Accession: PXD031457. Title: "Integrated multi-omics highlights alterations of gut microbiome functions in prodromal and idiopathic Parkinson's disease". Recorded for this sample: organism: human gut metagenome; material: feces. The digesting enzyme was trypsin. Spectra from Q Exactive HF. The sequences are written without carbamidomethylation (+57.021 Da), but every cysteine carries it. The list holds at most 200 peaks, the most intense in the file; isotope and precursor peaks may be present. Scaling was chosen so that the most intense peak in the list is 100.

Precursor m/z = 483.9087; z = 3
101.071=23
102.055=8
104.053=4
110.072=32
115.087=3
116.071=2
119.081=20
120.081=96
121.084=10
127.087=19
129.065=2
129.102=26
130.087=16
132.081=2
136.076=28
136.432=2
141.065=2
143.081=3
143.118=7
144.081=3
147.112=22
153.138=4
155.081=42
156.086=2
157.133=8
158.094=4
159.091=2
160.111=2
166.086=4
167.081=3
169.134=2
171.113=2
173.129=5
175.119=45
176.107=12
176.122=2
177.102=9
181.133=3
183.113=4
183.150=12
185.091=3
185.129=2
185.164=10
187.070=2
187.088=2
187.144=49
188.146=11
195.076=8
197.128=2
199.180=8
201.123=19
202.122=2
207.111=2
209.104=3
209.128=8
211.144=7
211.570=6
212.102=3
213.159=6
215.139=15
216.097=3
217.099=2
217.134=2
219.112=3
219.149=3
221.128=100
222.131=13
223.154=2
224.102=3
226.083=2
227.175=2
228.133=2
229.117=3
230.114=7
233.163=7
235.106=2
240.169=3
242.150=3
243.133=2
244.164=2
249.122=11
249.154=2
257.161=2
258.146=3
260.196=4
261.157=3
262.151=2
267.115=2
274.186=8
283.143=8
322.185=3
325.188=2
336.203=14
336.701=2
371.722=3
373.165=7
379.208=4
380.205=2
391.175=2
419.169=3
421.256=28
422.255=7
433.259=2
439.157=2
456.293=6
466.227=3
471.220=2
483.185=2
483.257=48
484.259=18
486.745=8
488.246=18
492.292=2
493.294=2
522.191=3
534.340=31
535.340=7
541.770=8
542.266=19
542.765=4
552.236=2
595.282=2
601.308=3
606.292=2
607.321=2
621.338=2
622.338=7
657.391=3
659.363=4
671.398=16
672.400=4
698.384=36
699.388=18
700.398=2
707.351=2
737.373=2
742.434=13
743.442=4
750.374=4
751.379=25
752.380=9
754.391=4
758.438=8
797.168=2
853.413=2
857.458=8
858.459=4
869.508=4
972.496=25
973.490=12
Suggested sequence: TFTQDDAHIFVR (confidence 99%)
Modified residues: none
Share of listed intensity explained: 44%
Backbone bonds with an ion: 9 of 11
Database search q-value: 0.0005
Explained peaks:
| m/z | ion |
|---|---|
| 175.119 | y1 |
| 274.186 | y2 |
| 421.256 | y3 |
| 534.340 | y4 |
| 671.398 | y5 |
| 336.203 | y5 2+ |
| 742.434 | y6 |
| 371.722 | y6 2+ |
| 857.458 | y7 |
| 972.496 | y8 |
| 486.745 | y8 2+ |
| 601.308 | y10 2+ |
| 249.122 | b2 |
| 158.094 | y1-NH3 |
| 257.161 | y2-NH3 |
| 541.770 | y9-H2O 2+ |
| 542.266 | y9-NH3 2+ |
| 221.128 | a2 |
| 187.070 | internal-DA |
| 202.122 | internal-TQ-CO |
| 209.104 | internal-AH |
| 212.102 | internal-TQ-H2O |
| 230.114 | internal-TQ |
| 233.163 | internal-IF-CO |
| 261.157 | internal-IF |
| 322.185 | internal-AHI |
| 439.157 | internal-DDAH |
| 101.071 | imm. Q |
| 110.072 | imm. H |
| 120.081 | imm. F |
| 121.084 | imm. F 13C |
| 176.122 | y1 13C |
| 222.131 | a2 13C |
| 336.701 | y5 2+ 13C |
| 422.255 | y3 13C |
| 535.340 | y4 13C |
| 542.765 | y9-NH3 2+ 13C |
| 672.400 | y5 13C |
| 743.442 | y6 13C |
| 858.459 | y7 13C |
| 973.490 | y8 13C |